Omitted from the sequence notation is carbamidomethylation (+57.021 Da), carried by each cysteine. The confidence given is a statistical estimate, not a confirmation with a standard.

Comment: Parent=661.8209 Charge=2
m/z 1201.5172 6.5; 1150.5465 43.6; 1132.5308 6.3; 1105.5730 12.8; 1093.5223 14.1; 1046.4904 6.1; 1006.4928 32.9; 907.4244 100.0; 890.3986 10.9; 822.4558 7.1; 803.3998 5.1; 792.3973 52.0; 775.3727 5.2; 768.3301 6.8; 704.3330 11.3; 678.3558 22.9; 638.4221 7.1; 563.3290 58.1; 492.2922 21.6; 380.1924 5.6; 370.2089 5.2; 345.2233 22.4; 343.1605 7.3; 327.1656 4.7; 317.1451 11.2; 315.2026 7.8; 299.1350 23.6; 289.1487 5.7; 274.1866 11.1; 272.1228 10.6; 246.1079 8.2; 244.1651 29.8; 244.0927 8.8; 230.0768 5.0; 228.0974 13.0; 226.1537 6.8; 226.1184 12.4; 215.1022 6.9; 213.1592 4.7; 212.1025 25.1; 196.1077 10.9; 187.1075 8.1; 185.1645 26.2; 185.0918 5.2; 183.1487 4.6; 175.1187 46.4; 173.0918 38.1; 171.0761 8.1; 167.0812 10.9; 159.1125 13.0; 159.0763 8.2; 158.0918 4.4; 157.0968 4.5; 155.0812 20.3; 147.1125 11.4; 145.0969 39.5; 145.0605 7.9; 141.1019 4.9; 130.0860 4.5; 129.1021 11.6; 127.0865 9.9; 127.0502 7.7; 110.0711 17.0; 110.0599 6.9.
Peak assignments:
ion	m/z
y(1)	175.1187
y(2)	274.1866
y(3)	345.2233
y(4)	492.2922
y(5)	563.3290
y(6)	678.3558
y(7)	792.3973
y(8)	907.4244
y(9)	1006.4928
y(10)	1093.5223
y(11)	1150.5465
b(2)	173.0918
b(4)	317.1451
y(1)-17	158.0918
y(7)-17	775.3727
y(8)-17	890.3986
y(11)-18	1132.5308
b(2)-18	155.0812
b(3)-18	212.1025
b(4)-18	299.1350
a(2)	145.0969
a(4)	289.1487
int GS-18	127.0502
int GS	145.0605
int TG	159.0763
int SV-28	159.1125
int SV	187.1075
int VD	215.1022
int TGS-18	228.0974
int DN	230.0768
int TGS	246.1079
Best match: ATGSVDNDAFAVR
Confidence: very high
Precursor mass error: +0.8 ppm; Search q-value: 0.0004; Observed mass: 1321.627 Da; Stretches of unproven order: A1-T2

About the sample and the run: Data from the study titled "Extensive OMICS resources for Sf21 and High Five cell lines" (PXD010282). The study covers Spodoptera frugiperda and Trichoplusia ni. Experimental condition: strain: Sf21; material: cells; extract: tryptic peptides, high pH reversed-phase prefractionated; method: MaxQuant Andromeda peak list, HCD FTMS. The enzyme used for digestion was trypsin. The software merged each recognised isotope cluster into one peak at charge 1.